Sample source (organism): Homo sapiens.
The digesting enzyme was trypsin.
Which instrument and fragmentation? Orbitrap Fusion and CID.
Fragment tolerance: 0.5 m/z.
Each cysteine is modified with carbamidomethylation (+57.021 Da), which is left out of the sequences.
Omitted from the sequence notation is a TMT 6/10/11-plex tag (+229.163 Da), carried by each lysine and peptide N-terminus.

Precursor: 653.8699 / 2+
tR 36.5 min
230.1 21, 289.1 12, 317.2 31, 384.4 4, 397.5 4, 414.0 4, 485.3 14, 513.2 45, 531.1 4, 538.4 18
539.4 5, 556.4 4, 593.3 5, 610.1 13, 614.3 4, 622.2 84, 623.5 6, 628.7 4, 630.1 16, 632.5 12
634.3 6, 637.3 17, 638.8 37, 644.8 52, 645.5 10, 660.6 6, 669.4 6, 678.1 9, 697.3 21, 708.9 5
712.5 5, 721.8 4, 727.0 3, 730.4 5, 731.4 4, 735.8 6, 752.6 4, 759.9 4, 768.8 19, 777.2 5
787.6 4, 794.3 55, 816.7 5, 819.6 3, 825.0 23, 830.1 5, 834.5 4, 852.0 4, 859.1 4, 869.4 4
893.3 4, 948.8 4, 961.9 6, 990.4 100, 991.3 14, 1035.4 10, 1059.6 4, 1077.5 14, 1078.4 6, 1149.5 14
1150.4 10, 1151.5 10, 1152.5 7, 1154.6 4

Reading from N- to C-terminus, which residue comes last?
The residue is arginine (R).

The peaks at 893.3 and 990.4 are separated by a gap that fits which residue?
The spacing comes out at 97.1. That corresponds to proline (P), residue mass 97.1.

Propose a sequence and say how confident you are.
SPVPSPPGSPR (0.99)

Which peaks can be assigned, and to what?
- a1, 289.1
- b1, 317.2
- b2, 414.0
- a3, 485.3
- y5 or b3, 513.2
- y6 or b4, 610.1
- prec-H2O^2, 644.8
- y7 or b5, 697.3
- y8, 794.3
- y9, 893.3
- y10, 990.4
- y10 isotope, 991.3
- b9, 1035.4

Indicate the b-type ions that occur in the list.
b1, b2 and b9.